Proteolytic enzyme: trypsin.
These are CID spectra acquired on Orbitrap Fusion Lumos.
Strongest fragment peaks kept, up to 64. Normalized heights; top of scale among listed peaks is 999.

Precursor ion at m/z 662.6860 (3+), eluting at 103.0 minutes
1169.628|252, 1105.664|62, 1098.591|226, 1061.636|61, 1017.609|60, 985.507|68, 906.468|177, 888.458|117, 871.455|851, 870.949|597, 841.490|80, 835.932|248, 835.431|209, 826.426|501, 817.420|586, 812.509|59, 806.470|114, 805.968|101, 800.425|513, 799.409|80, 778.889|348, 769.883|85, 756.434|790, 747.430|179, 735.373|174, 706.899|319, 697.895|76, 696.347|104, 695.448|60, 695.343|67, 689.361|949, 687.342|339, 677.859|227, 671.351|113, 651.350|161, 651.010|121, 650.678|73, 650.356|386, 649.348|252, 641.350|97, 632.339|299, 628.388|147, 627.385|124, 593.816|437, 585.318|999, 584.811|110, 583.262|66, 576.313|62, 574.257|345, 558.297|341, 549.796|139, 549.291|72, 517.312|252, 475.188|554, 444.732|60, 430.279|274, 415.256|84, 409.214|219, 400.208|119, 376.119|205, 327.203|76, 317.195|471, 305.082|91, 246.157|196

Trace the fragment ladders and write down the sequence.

With a charge of 3+, the precursor at m/z 662.6860 amounts to 1985.036 Da as a neutral molecule.

y series, C-terminal residue first, counted from water plus a proton (19.018):
y2 246.157: +227.139 = possibly A + R, or L/I + N, or Q + V
y3 317.195: +71.038 = A
y4 430.279: +113.084 = L/I
y5 517.312: +87.033 = S
y6 632.339: +115.027 = D
y7 689.361: +57.022 = G
y8 817.420: +128.059 = Q
y9 888.458: +71.038 = A
From the end of the y ladder to the whole peptide (MH+): 1097.59 = a gap, left open

The b series is read from the N-terminus and starts from a proton (1.007):
b? 305.082: +304.075 = a gap, left open
b? 376.119: +71.037 = A
b? 475.188: +99.069 = V
b? 574.257: +99.069 = V
b? 687.342: +113.085 = L/I
b? 800.425: +113.083 = L/I
b? 871.455: +71.030 = A
b? 985.507: +114.052 = N
b? 1098.591: +113.084 = L/I
b? 1169.628: +71.037 = A

Putting the steps together: {304.075}AVVLLANLAQGDSLA{227.139}. This is not a full sequence. Each L may be isoleucine.

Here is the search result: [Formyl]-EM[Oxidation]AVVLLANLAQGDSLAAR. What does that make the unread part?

304.075: [Formyl]-EM[Oxidation], 304.073 by calculation
227.139: AR, 227.138 by calculation
The peptide's calculated mass is 1985.025 Da.

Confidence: 0.85
Assignments: y2 at 246.157 | b2 at 305.082 | y3 at 317.195 | b3 at 376.119 | y8-H2O++ at 400.208 | y8++ at 409.214 | y4 at 430.279 | y9++ at 444.732 | b4 at 475.188 | y5 at 517.312 | y11-H2O++ at 549.291 | y11++ at 558.297 | b5 at 574.257 | y12-H2O++ at 584.811 | y12++ at 593.816 | y6 at 632.339 | y13-H2O++ at 641.350 | y13++ at 650.356 | y7-H2O at 671.351 | b6 at 687.342 | y7 at 689.361 | y14-H2O++ at 697.895 | y14++ at 706.899 | y15-H2O++ at 747.430 | y15++ at 756.434 | y8-H2O at 799.409 | b7 at 800.425 | y16++ at 805.968 | y16++ M+1 at 806.470 | y8 at 817.420 | y17++ at 841.490 | b8 at 871.455 | y9 at 888.458 | b9 at 985.507 | b10 at 1098.591 | b11 at 1169.628